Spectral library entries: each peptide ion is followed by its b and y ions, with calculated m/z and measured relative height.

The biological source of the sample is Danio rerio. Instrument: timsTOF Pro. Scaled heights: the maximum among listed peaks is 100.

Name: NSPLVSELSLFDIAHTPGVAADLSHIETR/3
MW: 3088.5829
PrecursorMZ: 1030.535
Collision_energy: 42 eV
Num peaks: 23
405.209 8 y(3)
412.219 100 b(4)
511.287 22 b(5)
598.320 25 b(6)
655.352 20 y(5)
683.360 16 y(13)^2+
727.362 24 b(7)
812.422 13 b(15)^2+
840.446 42 b(8)
862.946 14 b(16)^2+
927.478 16 b(9)
1025.521 23 y(19)^2+
1040.562 36 b(10)
1082.063 6 y(20)^2+
1112.569 14 y(10)
1125.579 32 y(21)^2+
1182.121 22 y(22)^2+
1218.126 15 b(24)^2+
1286.656 14 b(25)^2+
1290.159 32 y(24)^2+
1339.693 8 y(25)^2+
1365.712 6 y(13)
1444.761 7 y(27)^2+

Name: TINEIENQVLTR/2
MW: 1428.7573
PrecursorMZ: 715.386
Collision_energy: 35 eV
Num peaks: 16
215.139 42 b(2)
276.167 33 y(2)
329.182 39 b(3)
389.251 78 y(3)
458.225 85 b(4)
488.319 45 y(4)
571.309 15 b(5)
616.378 43 y(5)
700.351 11 b(6)
730.421 53 y(6)
814.394 10 b(7)
859.463 100 y(7)
942.453 13 b(8)
972.547 39 y(8)
1101.590 29 y(9)
1215.633 20 y(10)

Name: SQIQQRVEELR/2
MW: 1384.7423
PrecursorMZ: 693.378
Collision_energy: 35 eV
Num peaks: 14
216.098 64 b(2)
288.203 100 y(2)
329.182 79 b(3)
417.246 43 y(3)
546.288 8 y(4)
585.299 28 b(5)
645.357 21 y(5)
741.400 16 b(6)
801.458 8 y(6)
840.469 34 b(7)
969.511 44 b(8)
1098.554 50 b(9)
1170.659 17 y(9)
1211.638 8 b(10)

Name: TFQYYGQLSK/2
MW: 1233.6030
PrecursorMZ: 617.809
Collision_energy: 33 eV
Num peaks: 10
234.145 33 y(2)
249.123 78 b(2)
347.229 64 y(3)
377.182 39 b(3)
475.287 100 y(4)
532.309 55 y(5)
540.245 43 b(4)
695.372 88 y(6)
858.436 64 y(7)
986.494 15 y(8)

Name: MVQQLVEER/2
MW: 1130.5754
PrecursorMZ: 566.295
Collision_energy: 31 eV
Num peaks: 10
304.162 54 y(2)
359.175 66 b(3)
433.204 14 y(3)
487.233 57 b(4)
532.273 100 y(4)
600.317 15 b(5)
645.357 88 y(5)
773.415 71 y(6)
901.474 60 y(7)
1000.542 37 y(8)

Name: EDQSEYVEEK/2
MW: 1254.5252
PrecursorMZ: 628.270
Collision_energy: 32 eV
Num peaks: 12
276.155 62 y(2)
373.135 55 b(3)
405.198 89 y(3)
460.167 62 b(4)
504.266 76 y(4)
589.210 36 b(5)
667.330 76 y(5)
752.273 91 b(6)
796.372 20 y(6)
883.404 100 y(7)
1011.463 29 y(8)
1126.490 42 y(9)

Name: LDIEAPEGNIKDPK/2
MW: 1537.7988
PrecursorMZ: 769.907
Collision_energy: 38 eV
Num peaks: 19
229.118 37 b(2)
244.166 100 y(2)
342.202 53 b(3)
359.193 19 y(3)
471.245 84 b(4)
487.287 23 y(4)
542.282 32 b(5)
600.372 8 y(5)
639.335 31 b(6)
714.414 18 y(6)
768.377 19 b(7)
771.436 40 y(7)
825.399 33 b(8)
900.479 10 y(8)
997.531 46 y(9)
1052.526 23 b(10)
1068.568 9 y(10)
1197.611 17 y(11)
1295.648 10 b(12)

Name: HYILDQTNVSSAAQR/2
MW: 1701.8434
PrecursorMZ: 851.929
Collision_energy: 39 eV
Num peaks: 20
301.130 100 b(2)
303.178 40 y(2)
374.215 23 y(3)
414.214 16 b(3)
445.252 22 y(4)
527.298 16 b(4)
532.284 72 y(5)
619.316 7 y(6)
642.325 11 b(5)
718.384 6 y(7)
770.383 6 b(6)
832.427 23 y(8)
871.431 6 b(7)
933.475 19 y(9)
985.474 16 b(8)
1061.533 14 y(10)
1084.542 17 b(9)
1176.560 8 y(11)
1289.644 16 y(12)
1402.729 15 y(13)